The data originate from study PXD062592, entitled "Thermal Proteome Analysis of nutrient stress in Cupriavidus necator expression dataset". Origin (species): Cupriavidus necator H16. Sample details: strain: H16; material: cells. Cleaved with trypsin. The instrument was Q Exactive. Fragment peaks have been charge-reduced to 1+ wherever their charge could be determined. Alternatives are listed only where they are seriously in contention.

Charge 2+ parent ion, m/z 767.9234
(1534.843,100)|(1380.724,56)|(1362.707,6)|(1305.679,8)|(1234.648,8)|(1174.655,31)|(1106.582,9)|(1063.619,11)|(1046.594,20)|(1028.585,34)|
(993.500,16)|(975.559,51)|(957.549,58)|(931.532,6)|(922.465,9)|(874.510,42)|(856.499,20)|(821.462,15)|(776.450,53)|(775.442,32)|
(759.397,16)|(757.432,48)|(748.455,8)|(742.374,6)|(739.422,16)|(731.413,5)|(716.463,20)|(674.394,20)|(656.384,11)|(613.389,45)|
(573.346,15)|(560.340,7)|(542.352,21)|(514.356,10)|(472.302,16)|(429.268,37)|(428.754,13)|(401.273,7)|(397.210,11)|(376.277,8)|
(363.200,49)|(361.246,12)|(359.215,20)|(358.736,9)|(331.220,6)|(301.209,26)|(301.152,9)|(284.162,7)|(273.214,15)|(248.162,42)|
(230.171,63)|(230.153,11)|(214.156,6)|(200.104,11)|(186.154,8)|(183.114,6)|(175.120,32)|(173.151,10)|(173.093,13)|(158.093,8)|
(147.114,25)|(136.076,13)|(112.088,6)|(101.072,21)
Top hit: (tmt)-AQIAYPLADSTR (0.50); or (tmt)-AQLAYPLADSTR (0.50)
I/L variants: identical fragment masses.
Peaks accounted for, assuming the first: Imm-Q at 101.072 | Imm-R-NH3 at 112.088 | Imm-Y at 136.076 | y1-NH3 at 158.093 | y1 at 175.120 | cleaved tag at 230.171 | a1 at 273.214 | b1 at 301.209 | y3 at 363.200 | internal PLAD at 397.210 | a2 at 401.273 | b2 at 429.268 | a3 at 514.356 | b3 at 542.352 | b4 at 613.389 | y7-NH3 at 742.374 | a5 at 748.455 | y7 at 759.397 | b5 at 776.450 | y8 at 922.465 | y9 at 993.500 | y10 at 1106.582 | y11 at 1234.648 | prec at 1534.843